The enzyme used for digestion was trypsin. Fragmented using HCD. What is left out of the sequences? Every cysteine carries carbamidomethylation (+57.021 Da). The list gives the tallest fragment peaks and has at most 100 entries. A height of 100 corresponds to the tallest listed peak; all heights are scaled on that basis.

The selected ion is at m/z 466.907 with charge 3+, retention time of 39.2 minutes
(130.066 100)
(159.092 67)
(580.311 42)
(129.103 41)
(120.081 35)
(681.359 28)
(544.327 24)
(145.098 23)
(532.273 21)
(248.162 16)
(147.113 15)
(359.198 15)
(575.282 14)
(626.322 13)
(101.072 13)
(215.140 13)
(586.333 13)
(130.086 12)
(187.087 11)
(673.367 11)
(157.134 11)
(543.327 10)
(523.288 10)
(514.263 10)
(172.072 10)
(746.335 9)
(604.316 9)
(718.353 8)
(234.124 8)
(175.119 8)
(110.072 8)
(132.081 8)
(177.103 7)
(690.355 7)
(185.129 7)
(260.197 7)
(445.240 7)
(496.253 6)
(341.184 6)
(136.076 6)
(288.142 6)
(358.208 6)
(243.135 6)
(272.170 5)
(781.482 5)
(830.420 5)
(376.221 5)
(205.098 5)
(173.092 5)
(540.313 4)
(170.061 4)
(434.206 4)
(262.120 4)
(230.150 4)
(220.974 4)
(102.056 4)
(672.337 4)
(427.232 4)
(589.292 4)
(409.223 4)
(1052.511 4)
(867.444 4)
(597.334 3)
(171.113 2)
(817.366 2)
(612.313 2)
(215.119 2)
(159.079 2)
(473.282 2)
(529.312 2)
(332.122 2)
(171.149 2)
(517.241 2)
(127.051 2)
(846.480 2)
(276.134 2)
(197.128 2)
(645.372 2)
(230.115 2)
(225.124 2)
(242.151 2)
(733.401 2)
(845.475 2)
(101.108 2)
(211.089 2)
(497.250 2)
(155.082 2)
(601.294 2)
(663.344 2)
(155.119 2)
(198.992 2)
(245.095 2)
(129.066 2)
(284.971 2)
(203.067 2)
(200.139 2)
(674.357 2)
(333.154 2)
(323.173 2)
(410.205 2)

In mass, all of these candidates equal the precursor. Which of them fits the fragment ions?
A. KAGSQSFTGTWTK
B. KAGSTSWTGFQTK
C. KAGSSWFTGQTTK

B, i.e. KAGSTSWTGFQTK.

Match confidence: 99%
Fragment matches:
ion	m/z
immonium Q	101.07
a1+	101.11
immonium F	120.08
y1-H2O+	129.10
y1-NH3+	130.09
y1+	147.11
immonium W	159.09
b2+	200.14
y2-H2O+	230.15
y2+	248.16
internal GFQ	333.15
y6++	341.18
y3-H2O+	358.21
y3-NH3+	359.20
y3+	376.22
b8++	410.21
b5-H2O+	427.23
internal TGFQ	434.21
b5+	445.24
b6-H2O+	514.26
y4+	523.29
b6+	532.27
y5+	580.31
y6-H2O+	663.34
y6+	681.36
a7+	690.36
b7+	718.35
y7+	867.44